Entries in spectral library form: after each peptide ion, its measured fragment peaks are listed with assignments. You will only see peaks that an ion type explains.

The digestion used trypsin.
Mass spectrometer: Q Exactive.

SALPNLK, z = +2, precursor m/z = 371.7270
(60.045,14) [a(1)]
(84.081,18) [immonium K-NH3]
(86.097,100) [immonium L/I]
(101.108,3) [immonium K]
(129.102,12) [y(1)-H2O]
(130.086,5) [y(1)-NH3]
(131.081,46) [a(2)]
(147.113,8) [y(1)]
(157.134,6) [int. AL-CO]
(159.077,27) [b(2)]
(185.128,2) [int. AL]
(212.103,27) [int. PN]
(236.150,3) [y(4)^2+]
(242.187,3) [y(2)-H2O]
(260.197,12) [y(2)]
(272.160,2) [b(3)]
(325.187,19) [int. LPN]
(357.213,5) [y(3)-NH3]
(374.239,9) [y(3)]
(438.271,3) [int. LPNL]
(453.282,3) [y(4)-H2O]
(454.264,4) [y(4)-NH3]
(471.293,79) [y(4)]
(584.377,22) [y(5)]
Estimated probability: 0.99

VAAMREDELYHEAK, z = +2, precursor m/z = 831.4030
(129.101,4) [y(1)-H2O]
(130.086,2) [y(1)-NH3]
(136.076,7) [immonium Y]
(143.118,1) [a(2)]
(147.113,6) [y(1)]
(171.113,2) [b(2)]
(200.140,1) [y(2)-H2O]
(218.150,6) [y(2)]
(239.114,2) [int. HE-CO]
(242.151,2) [b(3)]
(249.098,2) [int. HE-H2O]
(267.109,9) [int. HE]
(301.130,2) [int. YH]
(329.182,21) [y(3)-H2O]
(347.193,5) [y(3)]
(430.172,2) [int. YHE]
(484.251,8) [y(4)]
(647.313,2) [y(5)]
(760.392,1) [y(6)]
(773.358,17) [b(7)]
(822.898,2) [precursor-NH3^2+]
(902.405,20) [b(8)]
(987.495,1) [a(9)]
(1015.490,34) [b(9)]
(1150.560,39) [a(10)]
(1178.551,100) [b(10)]
(1287.617,20) [a(11)]
(1315.609,41) [b(11)]
(1444.649,35) [b(12)]
(1515.689,20) [b(13)]
(1661.795,85) [precursor]
Estimated probability: 0.99

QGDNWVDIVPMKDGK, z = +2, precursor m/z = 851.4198
(129.103,11) [y(1)-H2O]
(130.086,4) [y(1)-NH3]
(147.113,2) [y(1)]
(159.092,6) [immonium W]
(204.134,6) [y(2)]
(229.100,5) [int. PM]
(301.131,2) [int. NW]
(319.162,11) [y(3)]
(357.195,9) [int. PMK]
(397.147,3) [b(4)-H2O]
(398.131,7) [b(4)-NH3]
(429.247,2) [y(4)-H2O]
(447.256,10) [y(4)]
(472.223,10) [int. PMKD]
(578.297,5) [y(5)]
(584.211,28) [b(5)-NH3]
(657.339,12) [y(6)-H2O]
(675.349,100) [y(6)]
(683.278,8) [b(6)-NH3]
(774.417,18) [y(7)]
(797.322,9) [b(7)-H2O]
(815.330,2) [b(7)]
(842.415,2) [precursor-H2O^2+]
(842.910,7) [precursor-NH3^2+]
(887.501,9) [y(8)]
(910.409,7) [b(8)-H2O]
(1002.531,25) [y(9)]
(1009.474,7) [b(9)-H2O]
(1101.598,15) [y(10)]
Estimated probability: 0.99

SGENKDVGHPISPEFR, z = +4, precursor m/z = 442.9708
(129.103,11) [int. VG-CO]
(145.061,7) [b(2)]
(157.097,5) [int. VG]
(159.077,6) [int. GE-CO]
(167.081,6) [int. SP-H2O]
(167.093,6) [int. GH-CO]
(175.119,16) [y(1)]
(183.149,30) [int. PI-CO]
(185.092,6) [int. SP]
(187.071,3) [int. GE]
(195.087,9) [int. GH]
(211.144,8) [int. PI]
(226.119,7) [y(3)^2+]
(227.103,6) [int. PE]
(280.166,4) [int. PIS-H2O]
(294.156,3) [int. VGH]
(298.177,7) [int. PIS]
(305.161,6) [y(2)-NH3]
(322.188,58) [y(2)]
(409.185,7) [int. DVGH]
(433.220,13) [y(3)-H2O]
(451.230,18) [y(3)]
(531.257,4) [y(4)-NH3]
(548.283,57) [y(4)]
(602.291,5) [b(12)-H2O^2+]
(613.260,3) [b(6)-H2O]
(631.267,8) [b(6)]
(635.316,72) [y(5)]
(748.399,28) [y(6)]
(787.357,7) [b(8)]
(827.442,10) [y(7)-H2O]
(845.452,100) [y(7)]
(896.425,17) [a(9)]
(907.392,5) [b(9)-NH3]
(924.419,44) [b(9)]
(1221.589,5) [b(12)]
Estimated probability: 0.99

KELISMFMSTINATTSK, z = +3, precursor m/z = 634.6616
(147.113,25) [y(1)]
(187.145,17) [int. TI-CO]
(215.140,14) [int. TI]
(228.134,15) [int. IN]
(234.145,10) [y(2)]
(240.135,7) [b(2)-H2O]
(258.146,15) [b(2)]
(335.194,19) [y(3)]
(353.219,6) [b(3)-H2O]
(366.149,7) [int. SMF]
(371.230,7) [b(3)]
(436.240,31) [y(4)]
(484.314,7) [b(4)]
(507.278,26) [y(5)]
(571.348,7) [b(5)]
(603.306,7) [y(6)-H2O]
(604.294,11) [y(6)-NH3]
(621.320,100) [y(6)]
(684.380,13) [b(6)-H2O]
(702.385,82) [b(6)]
(734.405,45) [y(7)]
(821.463,6) [a(7)]
(835.454,50) [y(8)]
(849.454,77) [b(7)]
(922.485,87) [y(9)]
(980.497,16) [b(8)]
(1053.526,15) [y(10)]
Estimated probability: 0.99